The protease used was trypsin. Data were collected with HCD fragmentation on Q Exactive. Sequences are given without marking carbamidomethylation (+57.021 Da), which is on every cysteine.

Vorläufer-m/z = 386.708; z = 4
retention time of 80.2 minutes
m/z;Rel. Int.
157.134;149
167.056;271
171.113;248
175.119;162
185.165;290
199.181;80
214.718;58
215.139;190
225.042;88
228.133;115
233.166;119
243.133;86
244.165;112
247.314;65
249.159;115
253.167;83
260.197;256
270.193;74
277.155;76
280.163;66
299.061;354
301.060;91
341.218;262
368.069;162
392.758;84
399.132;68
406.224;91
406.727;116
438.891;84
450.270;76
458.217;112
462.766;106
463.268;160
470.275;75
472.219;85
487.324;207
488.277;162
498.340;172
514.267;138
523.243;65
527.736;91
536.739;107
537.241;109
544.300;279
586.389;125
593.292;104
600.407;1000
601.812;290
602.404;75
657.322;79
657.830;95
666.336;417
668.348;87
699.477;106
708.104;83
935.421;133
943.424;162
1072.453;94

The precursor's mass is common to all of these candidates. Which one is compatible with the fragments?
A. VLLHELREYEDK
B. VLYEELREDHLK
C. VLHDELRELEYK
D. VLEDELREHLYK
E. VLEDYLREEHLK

Choose E, VLEDYLREEHLK. Tally of matched b and y ions: 1 for A, 2 for B, 1 for C, 3 for D and 6 for E.

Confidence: confident, 99%
Interpreted peaks:
a2	185.165
y2	260.197
y6++	406.224
y7++	462.766
y8++	544.300
y9-NH3++	593.292
y9++	601.812
y10-H2O++	657.322
y10-NH3++	657.830
y10++	666.336